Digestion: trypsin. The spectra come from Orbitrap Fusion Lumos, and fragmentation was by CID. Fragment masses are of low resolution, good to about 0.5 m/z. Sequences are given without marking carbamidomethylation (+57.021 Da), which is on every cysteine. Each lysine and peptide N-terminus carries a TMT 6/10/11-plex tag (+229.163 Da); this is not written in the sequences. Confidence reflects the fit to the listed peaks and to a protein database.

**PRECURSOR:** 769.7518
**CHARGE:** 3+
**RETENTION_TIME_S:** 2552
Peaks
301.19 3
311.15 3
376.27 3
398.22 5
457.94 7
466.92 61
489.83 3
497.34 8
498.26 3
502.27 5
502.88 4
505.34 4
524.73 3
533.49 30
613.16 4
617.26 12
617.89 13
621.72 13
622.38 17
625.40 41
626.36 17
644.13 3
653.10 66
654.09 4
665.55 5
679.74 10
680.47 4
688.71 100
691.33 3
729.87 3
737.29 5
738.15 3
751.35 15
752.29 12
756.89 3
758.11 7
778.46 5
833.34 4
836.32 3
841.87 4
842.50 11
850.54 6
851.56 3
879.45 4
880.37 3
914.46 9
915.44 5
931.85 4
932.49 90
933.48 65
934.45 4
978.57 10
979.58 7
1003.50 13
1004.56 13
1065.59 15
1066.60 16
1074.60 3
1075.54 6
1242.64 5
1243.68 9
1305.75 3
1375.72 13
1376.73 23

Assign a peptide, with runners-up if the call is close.
APVQPQQSPAAAPGGTDEK [secure]

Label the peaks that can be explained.
mz,ion
301.19,b1
376.27,y1
398.22,b2
466.92,y7²⁺
497.34,b3
498.26,b3 13C
502.27,y8²⁺
505.34,y2
533.49,b8²⁺
617.26,b10²⁺
621.72,y11²⁺
625.40,b4
626.36,b4 13C
653.10,b11²⁺
665.55,y12²⁺
688.71,b12²⁺
778.46,y5
841.87,y15²⁺
850.54,b6
851.56,b6 13C
914.46,y7-H2O
932.49,y7
933.48,y7 13C
978.57,b7
979.58,b7 13C
1003.50,y8
1065.59,b8
1074.60,y9
1242.64,y11
1375.72,b12

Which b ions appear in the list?
b1, b2, b3, b4, b6, b7, b8, b10, b11 and b12.

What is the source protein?
26S proteasome non-ATPase regulatory subunit 2 (PSMD2, Q13200), residues 9 to 27.

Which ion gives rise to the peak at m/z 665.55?
The peak at m/z 665.55 belongs to y12²⁺, i.e. the last 12 residues (SPAAAPGGTDEK), charge 2+.